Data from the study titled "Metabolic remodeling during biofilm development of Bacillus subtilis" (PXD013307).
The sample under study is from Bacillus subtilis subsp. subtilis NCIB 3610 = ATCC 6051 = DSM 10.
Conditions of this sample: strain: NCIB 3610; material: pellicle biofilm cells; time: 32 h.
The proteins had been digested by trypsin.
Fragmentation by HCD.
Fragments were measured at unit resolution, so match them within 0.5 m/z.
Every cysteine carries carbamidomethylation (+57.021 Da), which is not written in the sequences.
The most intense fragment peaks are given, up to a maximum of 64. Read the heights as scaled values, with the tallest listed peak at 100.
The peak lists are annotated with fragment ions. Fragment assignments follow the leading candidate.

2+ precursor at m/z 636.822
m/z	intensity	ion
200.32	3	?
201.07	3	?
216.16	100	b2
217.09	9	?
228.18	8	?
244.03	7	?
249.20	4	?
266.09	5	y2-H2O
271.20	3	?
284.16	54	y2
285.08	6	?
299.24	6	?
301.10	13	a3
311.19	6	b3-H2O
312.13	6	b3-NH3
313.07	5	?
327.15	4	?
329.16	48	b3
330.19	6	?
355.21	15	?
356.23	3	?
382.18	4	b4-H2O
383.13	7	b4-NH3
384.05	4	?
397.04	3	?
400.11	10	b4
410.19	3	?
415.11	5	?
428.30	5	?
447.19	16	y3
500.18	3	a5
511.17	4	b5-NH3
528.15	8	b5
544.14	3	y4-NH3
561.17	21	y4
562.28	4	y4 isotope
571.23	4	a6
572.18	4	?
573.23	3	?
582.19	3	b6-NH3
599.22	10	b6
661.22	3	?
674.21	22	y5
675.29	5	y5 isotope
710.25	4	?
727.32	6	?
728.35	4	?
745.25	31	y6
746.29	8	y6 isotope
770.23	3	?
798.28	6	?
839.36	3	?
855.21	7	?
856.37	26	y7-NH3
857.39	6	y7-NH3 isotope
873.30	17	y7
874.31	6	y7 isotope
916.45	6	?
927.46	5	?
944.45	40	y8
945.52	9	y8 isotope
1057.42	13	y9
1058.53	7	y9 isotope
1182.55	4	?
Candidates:
1. TNLAQALNYHQ | 99%
PTMs: none
Chemical formula: C55H85N17O18
Theoretical neutral mass: 1271.6258 Da
Backbone bonds with an ion: 8 of 10
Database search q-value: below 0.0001
From protein: RsbT co-antagonist protein RsbRB (rsbRB, O34860)